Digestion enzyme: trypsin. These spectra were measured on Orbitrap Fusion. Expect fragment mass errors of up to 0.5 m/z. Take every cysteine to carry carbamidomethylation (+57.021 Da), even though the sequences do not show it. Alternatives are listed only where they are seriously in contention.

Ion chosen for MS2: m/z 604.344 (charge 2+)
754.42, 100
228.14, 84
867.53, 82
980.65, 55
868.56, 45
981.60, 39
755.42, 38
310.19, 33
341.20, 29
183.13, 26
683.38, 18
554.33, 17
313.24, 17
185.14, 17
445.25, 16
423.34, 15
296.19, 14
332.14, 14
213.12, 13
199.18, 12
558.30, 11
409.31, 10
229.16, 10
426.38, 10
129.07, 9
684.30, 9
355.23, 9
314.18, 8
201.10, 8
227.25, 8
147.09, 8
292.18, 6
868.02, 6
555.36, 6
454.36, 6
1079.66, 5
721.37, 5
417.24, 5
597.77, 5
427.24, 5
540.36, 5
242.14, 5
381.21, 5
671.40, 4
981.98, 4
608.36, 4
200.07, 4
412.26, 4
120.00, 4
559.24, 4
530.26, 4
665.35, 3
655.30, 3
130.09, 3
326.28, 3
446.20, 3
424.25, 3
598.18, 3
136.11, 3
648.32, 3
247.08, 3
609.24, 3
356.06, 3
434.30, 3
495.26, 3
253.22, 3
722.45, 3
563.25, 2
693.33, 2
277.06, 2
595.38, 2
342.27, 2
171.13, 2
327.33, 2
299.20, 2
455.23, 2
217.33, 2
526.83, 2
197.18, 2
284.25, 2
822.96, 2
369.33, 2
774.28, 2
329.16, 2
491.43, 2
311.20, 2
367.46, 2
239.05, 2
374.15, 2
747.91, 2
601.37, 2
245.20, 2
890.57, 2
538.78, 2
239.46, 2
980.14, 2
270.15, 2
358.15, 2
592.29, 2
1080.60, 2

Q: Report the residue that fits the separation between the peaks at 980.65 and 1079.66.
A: The separation is 99.01, consistent with valine (V) at residue mass 99.07.

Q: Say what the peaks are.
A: 129.07 b2 | 136.11 Y immonium | 147.09 y1 | 228.14 b3 | 292.18 y2-H2O | 310.19 y2 | 313.24 a4 | 341.20 b4 | 423.34 y3 | 424.25 y3+i | 426.38 a5 | 434.30 y7²⁺ | 454.36 b5 | 455.23 b5+i | 540.36 y9²⁺ | 554.33 y4 | 555.36 y4+i | 665.35 y5-H2O | 683.38 y5 | 684.30 y5+i | 754.42 y6 | 755.42 y6+i | 867.53 y7 | 980.65 y8 | 981.60 y8+i | 1079.66 y9 | 1080.60 y9+i

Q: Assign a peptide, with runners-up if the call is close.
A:
1. GAVLLAEMLYK 0.99

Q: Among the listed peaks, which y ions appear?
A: y1, y2, y3, y4, y5, y6, y7, y8 and y9.

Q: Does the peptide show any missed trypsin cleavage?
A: None present.